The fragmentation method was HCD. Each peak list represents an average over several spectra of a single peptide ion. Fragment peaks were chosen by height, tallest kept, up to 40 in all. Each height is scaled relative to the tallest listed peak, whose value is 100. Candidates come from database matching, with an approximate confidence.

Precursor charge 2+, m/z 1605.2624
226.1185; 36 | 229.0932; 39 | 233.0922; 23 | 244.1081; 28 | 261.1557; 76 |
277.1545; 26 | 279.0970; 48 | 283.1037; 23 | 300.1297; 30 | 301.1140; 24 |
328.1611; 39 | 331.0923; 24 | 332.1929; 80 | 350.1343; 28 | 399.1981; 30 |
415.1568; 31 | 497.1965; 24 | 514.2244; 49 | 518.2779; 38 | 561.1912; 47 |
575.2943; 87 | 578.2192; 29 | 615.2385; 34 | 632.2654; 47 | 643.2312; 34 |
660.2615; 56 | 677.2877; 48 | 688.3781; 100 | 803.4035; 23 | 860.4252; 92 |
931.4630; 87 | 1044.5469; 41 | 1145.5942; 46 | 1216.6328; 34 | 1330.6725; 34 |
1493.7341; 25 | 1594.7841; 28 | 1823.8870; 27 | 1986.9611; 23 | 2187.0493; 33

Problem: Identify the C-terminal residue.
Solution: Lysine [K].

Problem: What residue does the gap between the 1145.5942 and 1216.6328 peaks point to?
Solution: Subtraction gives 71.0386, which matches the residue mass of alanine (A) (71.0371).

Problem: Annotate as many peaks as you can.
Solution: 261.16 [y2], 332.19 [y3], 575.29 [y5], 688.38 [y6], 803.40 [y7], 860.43 [y8], 931.46 [y9], 1044.55 [y10], 1145.59 [y11], 1216.63 [y12], 1330.67 [y13], 1493.73 [y14], 1594.78 [y15], 1823.89 [y17], 1986.96 [y18], 279.10 [b2], 350.13 [b3], 578.22 [b5], 677.29 [b6], 561.19 [b5-NH3], 660.26 [b6-NH3], 229.09 [int NN], 244.11 [int GW], 277.15 [int YL], 300.13 [int ANN], 301.11 [int DAN], 328.16 [int NNV], 399.20 [int ANNV], 415.16 [int DANN]

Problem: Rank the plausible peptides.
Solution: YDANNVYLAAQYTQTYNATLAGDLGWANK, probability 99%

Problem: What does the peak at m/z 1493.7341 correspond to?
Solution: The peak at m/z 1493.7341 belongs to y14, i.e. the last 14 residues (YNATLAGDLGWANK), charge 1+.

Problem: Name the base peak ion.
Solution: The ion at m/z 688.3781 is y6, corresponding to the last 6 residues (LGWANK), charge 1+.

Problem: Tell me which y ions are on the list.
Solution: y2, y3, y5, y6, y7, y8, y9, y10, y11, y12, y13, y14, y15, y17 and y18.

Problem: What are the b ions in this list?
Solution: b2, b3, b5 and b6.